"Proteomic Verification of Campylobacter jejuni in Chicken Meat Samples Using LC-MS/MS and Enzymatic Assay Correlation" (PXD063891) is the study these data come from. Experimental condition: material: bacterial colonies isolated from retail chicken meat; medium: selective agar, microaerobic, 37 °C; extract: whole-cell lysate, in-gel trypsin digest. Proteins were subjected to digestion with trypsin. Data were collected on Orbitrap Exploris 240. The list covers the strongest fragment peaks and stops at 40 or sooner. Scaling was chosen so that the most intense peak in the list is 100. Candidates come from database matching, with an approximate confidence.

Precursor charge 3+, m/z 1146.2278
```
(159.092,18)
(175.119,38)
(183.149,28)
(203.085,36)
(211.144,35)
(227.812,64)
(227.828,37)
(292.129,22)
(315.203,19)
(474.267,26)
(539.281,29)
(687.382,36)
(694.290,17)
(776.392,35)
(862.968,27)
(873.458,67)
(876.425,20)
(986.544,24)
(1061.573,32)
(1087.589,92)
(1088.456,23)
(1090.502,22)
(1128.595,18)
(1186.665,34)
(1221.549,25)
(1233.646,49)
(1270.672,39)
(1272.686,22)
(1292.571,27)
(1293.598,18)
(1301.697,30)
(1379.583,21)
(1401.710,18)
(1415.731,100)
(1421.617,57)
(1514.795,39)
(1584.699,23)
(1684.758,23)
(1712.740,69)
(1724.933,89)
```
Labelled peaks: 159.092 imm(W), 175.119 y1+, 183.149 internal IP-CO, 203.085 b2-H2O+, 211.144 internal IP, 292.129 internal YQ, 474.267 y4+, 539.281 internal PLVND, 687.382 y6+, 862.968 y15++, 873.458 y7+, 986.544 y8+, 1087.589 y9+, 1090.502 b10+, 1186.665 y10+, 1221.549 b11+, 1292.571 b12+, 1301.697 y11+, 1415.731 y12+, 1421.617 b13+, 1514.795 y13+, 1584.699 b14+, 1712.740 b15+, 1724.933 y15+
Leading candidate: GYIPREEGGMMAEYQPLVNDVTLWNVAVER
Probability correct: 0.99
Mods: none | Calculated mass: 3435.6591 Da | Mass error: +0.7 ppm | Bond coverage: 16 of 29 | Observed mass: 3435.662 Da | Residues whose order the peaks leave open: G1-M10, P16-L17, N25-V26, A27-E29